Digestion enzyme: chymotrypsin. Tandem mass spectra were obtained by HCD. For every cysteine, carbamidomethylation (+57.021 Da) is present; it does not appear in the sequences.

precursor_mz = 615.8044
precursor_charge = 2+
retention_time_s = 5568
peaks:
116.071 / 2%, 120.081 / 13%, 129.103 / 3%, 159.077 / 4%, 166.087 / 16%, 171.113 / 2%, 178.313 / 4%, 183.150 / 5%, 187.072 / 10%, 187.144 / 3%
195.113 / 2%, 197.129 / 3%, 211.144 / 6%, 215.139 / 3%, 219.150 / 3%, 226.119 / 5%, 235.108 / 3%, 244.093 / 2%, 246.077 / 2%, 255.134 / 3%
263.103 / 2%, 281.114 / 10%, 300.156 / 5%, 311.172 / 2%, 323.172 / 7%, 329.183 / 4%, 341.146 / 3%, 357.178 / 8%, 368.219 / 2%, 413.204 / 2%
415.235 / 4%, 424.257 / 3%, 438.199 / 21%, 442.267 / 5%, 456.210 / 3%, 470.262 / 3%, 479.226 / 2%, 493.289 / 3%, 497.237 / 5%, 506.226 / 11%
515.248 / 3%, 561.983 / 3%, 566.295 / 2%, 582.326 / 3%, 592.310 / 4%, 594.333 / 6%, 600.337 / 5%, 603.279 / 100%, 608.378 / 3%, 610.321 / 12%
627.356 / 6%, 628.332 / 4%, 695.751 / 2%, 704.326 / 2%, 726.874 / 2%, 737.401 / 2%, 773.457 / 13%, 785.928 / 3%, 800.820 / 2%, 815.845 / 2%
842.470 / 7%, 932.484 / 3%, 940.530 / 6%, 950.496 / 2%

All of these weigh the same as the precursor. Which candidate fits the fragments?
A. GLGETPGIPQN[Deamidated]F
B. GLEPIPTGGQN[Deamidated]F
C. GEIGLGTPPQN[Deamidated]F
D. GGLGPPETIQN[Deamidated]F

Select C (GEIGLGTPPQN[Deamidated]F).

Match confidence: 99%
Assigned peaks:
mz,ion
166.087,y1
281.114,y2
506.226,y4
603.279,y5
704.326,y6
187.072,b2
300.156,b3
357.178,b4
470.262,b5
628.332,b7
950.496,b10
263.103,y2-H2O
610.321,b7-H2O
932.484,b10-H2O
159.077,a2
329.183,a4
442.267,a5
600.337,a7
171.113,int IG
195.113,int PP
226.119,int PQ
244.093,int QN[Deamidated]
323.172,int PPQ
341.146,int PQN[Deamidated]
438.199,int PPQN[Deamidated]
120.081,imm F